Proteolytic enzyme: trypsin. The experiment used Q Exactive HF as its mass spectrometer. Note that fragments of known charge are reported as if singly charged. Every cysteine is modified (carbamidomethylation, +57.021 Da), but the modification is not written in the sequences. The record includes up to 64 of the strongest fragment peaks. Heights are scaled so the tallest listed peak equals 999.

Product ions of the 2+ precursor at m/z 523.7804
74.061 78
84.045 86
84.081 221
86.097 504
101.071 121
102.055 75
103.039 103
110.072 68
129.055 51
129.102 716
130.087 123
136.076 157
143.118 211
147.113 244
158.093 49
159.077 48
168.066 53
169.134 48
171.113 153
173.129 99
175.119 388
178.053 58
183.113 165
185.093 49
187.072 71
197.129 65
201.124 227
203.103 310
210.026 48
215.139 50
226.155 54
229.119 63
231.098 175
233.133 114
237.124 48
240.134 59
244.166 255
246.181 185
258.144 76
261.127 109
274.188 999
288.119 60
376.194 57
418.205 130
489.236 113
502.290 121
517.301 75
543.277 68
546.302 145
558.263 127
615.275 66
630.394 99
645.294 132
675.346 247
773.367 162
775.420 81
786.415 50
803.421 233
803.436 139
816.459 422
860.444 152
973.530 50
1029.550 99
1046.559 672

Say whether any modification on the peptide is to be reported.
Nope.

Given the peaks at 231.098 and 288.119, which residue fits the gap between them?
The separation is 57.021, consistent with glycine (G) at residue mass 57.021.

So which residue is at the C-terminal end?
Arginine, R.

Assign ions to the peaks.
274.188: y2
86.097: immonium L/I
816.459: y7
175.119: y1
203.103: a2
84.081: immonium K-NH3
231.098: b2
773.367: b7
630.394: y5
84.045: immonium E-H2O
74.061: a1
102.055: immonium E
288.119: b3
158.093: y1-NH3

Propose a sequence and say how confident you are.
TEGEKLDVR
Confidence in the match: probable
Runners-up: none

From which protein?
Ribosome assembly factor MRT4 (MRT4, P33201, Saccharomyces cerevisiae), residues 190 to 198.

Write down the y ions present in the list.
y1, y2, y5 and y7.

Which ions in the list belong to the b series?
b2, b3 and b7.